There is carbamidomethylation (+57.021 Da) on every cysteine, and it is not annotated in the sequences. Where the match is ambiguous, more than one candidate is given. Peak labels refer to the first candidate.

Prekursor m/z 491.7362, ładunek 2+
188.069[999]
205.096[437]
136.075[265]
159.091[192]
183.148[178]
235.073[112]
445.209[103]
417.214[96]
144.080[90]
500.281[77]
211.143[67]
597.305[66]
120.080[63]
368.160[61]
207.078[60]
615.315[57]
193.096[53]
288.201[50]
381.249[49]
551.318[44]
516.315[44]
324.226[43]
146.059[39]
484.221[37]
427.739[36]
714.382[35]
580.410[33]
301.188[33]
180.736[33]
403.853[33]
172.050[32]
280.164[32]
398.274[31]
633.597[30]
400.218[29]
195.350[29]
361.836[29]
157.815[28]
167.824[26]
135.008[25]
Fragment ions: 136.08 -> imm. Y; 159.09 -> imm. W; 205.10 -> y1; 207.08 -> a2; 235.07 -> b2; 324.23 -> int. PIL; 368.16 -> y2; 381.25 -> int. PILG; 417.21 -> a4; 445.21 -> b4; 551.32 -> b6-CH4SO; 597.31 -> b6-H2O; 615.32 -> b6; 714.38 -> b7-CH4SO
Assignment: M[Oxidation]SPILGYW, probability 98%
PTMs: oxidation on M1
Molecular formula: C47H67N9O12S
Calculated monoisotopic mass: 981.4630 Da
Precursor mass error: -5.2 ppm
Bonds covered: 4 of 7
Protein: Glutathione S-transferase class-mu 26 kDa isozyme (P08515)
Taxon: Schistosoma japonicum
Measured neutral mass: 981.458 Da
Order not shown by the fragments: M1-S2, P3-I4, L5-G6

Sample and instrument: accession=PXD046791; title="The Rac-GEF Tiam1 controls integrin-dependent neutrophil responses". Sample source (organism): Mus musculus. Proteins were proteolysed with trypsin. Which instrument and fragmentation? Orbitrap Fusion Lumos and HCD.